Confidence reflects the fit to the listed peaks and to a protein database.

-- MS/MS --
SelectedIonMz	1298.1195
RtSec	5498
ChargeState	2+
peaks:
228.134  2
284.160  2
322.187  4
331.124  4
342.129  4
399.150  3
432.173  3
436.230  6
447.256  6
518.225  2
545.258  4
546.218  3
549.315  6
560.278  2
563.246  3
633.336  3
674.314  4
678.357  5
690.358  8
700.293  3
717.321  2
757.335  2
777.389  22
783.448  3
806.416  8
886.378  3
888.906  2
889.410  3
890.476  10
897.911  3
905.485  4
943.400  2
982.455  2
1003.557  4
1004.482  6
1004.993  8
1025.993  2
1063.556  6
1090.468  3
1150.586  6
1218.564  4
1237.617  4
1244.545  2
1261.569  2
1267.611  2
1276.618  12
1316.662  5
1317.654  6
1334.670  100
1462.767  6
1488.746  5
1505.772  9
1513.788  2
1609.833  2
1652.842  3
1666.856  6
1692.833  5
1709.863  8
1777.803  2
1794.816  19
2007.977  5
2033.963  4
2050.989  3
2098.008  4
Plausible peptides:
1. ITSENPDEGFK(+43.01)PSSGTVQELNFR - probable
Molecular formula: C111H171N31O41 | Precursor error: -0.2 ppm | Intensity explained: 60% | Measured neutral mass: 2594.224 Da
Fragment matches: 1334.67 is y12, 1505.77 is y13, 1709.86 is y15, 806.42 is y6, 1063.56 is y9, 549.32 is y4, 436.23 is y3, 1150.59 is y10, 1317.65 is y12-NH3, 678.36 is y5, 1488.75 is y13-NH3, 1692.83 is y15-NH3, 1316.66 is y12-H2O, 342.13 is internal PDE, 322.19 is y2, 1237.62 is y11, 545.26 is b5, 331.12 is internal SEN, 905.49 is y7, 2033.96 is y18-NH3, 1090.47 is b10, 432.17 is internal TSEN, 2050.99 is y18, 886.38 is b8, 1652.84 is y14, 546.22 is internal PDEGF, 399.15 is internal PDEG, 1244.55 is b11-NH3, 228.13 is internal VQ, 943.40 is b9, 1261.57 is b11, 717.32 is internal PDEGFK(+43.01), 1025.99 is y18^2+, 757.34 is b7, 284.16 is b3-H2O

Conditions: Derived from Homo sapiens. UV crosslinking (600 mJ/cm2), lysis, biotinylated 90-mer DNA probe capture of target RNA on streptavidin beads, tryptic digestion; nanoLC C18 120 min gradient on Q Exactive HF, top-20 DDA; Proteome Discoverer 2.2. Sample details: strain: SH-SY5Y; material: cells; genotype: stably expressing Tau minigene; treatment: Tau minigene pre-mRNA probe pull-down; extract: RNA antisense purification after UV crosslinking. Proteolysis: trypsin. Instrument: Q Exactive HF (fragmentation by HCD).